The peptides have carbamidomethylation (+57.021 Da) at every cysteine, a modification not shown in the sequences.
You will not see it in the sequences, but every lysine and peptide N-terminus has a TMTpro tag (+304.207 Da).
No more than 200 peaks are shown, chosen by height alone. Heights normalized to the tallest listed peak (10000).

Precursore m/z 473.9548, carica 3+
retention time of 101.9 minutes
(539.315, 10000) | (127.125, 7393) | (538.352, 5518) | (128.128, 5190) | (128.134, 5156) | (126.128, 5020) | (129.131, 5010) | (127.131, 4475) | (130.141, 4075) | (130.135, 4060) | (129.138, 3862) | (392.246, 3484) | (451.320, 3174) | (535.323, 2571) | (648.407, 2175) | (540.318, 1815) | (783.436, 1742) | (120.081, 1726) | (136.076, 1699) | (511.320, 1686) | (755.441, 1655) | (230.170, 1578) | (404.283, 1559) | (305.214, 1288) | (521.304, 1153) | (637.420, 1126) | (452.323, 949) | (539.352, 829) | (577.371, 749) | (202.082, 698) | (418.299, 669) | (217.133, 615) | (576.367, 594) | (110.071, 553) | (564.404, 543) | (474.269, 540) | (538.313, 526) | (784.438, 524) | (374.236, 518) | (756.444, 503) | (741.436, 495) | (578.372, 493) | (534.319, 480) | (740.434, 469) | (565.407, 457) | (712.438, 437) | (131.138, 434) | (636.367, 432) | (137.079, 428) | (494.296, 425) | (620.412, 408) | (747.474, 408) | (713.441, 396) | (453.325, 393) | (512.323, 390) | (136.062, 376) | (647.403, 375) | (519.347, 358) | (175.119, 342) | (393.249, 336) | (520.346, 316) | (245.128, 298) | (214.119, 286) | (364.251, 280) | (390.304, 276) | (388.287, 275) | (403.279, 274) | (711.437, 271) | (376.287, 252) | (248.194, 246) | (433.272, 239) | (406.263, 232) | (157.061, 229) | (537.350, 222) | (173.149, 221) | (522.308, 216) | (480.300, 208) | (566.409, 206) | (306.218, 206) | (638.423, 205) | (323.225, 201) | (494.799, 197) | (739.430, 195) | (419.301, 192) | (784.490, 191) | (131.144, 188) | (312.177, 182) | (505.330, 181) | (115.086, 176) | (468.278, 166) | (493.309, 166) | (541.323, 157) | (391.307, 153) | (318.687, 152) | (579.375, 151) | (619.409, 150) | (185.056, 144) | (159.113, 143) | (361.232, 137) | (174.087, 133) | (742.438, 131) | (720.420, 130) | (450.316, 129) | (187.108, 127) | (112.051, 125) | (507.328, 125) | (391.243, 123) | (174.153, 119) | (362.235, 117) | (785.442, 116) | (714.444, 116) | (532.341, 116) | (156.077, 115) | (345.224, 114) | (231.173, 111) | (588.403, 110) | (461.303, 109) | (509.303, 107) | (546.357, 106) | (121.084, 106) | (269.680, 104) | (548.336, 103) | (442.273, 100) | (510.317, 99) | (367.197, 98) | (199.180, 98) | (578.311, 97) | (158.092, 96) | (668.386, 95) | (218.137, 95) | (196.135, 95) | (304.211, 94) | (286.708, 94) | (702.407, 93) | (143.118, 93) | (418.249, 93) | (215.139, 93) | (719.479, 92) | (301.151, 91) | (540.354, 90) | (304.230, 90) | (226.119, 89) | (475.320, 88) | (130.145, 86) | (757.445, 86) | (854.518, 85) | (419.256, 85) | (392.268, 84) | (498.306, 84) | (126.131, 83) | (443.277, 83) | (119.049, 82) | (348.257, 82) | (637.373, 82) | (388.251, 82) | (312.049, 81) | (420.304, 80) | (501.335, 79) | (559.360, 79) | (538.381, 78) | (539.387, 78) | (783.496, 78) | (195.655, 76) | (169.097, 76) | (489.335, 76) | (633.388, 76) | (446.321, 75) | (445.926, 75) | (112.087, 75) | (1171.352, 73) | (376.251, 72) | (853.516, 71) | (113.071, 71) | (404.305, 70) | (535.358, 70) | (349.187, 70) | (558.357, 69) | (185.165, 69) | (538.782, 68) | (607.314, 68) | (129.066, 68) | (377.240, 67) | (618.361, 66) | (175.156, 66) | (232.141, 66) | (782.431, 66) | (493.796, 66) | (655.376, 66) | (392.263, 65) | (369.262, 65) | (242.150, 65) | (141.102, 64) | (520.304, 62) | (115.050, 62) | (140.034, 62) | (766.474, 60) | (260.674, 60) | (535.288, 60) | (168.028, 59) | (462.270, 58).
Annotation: 451.320 y1; 538.352 y2; 269.680 y2(2+); 637.420 y3; 784.490 y4; 392.246 b1; 539.315 b2; 636.367 b3; 783.436 b4; 260.674 y2-18(2+); 619.409 y3-18; 766.474 y4-18; 521.304 b2-18; 618.361 b3-18; 364.251 a1; 511.320 a2; 755.441 a4; 468.278 precursor-17(3+); 159.113 internal-VS-28; 169.097 internal-VS-18; 187.108 internal-VS; 217.133 internal-FP-28; 245.128 internal-FP; 120.081 imm. F; 305.214 whole tag; 126.128 reporter ion; 126.131 reporter ion; 127.125 reporter ion; 127.131 reporter ion; 128.128 reporter ion; 128.134 reporter ion; 129.131 reporter ion; 129.138 reporter ion; 130.135 reporter ion; 130.141 reporter ion; 130.145 reporter ion; 131.138 reporter ion; 131.144 reporter ion; 121.084 imm. F+i; 218.137 internal-FP-28+i; 306.218 whole tag+i; 393.249 b1+i; 452.323 y1+i; 453.325 y1+2i; 512.323 a2+i; 522.308 b2-18+i; 540.318 b2+i; 541.323 b2+2i; 637.373 b3+i; 638.423 y3+i; 756.444 a4+i; 757.445 a4+2i; 784.438 b4+i; 785.442 b4+2i
Peptide: SFPFVSK (99%)
Modifications: only the fixed ones
Matched intensity: 71%
Cleavages seen: 6 of 6
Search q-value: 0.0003

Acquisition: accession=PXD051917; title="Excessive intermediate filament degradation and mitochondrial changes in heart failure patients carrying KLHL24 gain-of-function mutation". The sample analysed here came from Homo sapiens. Protease used: trypsin. Note that the data were acquired on Orbitrap Exploris 480 with HCD fragmentation.